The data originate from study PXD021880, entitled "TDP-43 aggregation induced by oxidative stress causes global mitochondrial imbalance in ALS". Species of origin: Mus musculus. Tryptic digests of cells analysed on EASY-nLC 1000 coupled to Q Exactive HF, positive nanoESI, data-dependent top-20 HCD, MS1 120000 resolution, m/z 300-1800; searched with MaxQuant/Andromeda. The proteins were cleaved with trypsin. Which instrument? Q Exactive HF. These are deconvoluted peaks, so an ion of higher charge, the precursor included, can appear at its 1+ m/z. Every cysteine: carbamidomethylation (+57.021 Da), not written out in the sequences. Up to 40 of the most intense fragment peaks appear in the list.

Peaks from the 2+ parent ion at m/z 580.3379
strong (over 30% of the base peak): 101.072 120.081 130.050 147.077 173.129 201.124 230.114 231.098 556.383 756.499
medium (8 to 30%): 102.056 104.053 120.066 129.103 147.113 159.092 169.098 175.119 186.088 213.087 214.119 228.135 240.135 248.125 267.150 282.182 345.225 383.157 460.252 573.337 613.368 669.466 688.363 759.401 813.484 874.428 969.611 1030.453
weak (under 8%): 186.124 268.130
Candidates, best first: {"SLVNKGTLVQT": "leaning"}
Marked peaks:
| m/z | ion |
|---|---|
| 101.072 | imm(Q) |
| 102.056 | y1-18 |
| 120.066 | y1 |
| 173.129 | a2 |
| 201.124 | b2 |
| 230.114 | y2-18 |
| 231.098 | y2-17 |
| 248.125 | y2 |
| 282.182 | b3-18 |
| 813.484 | b8 |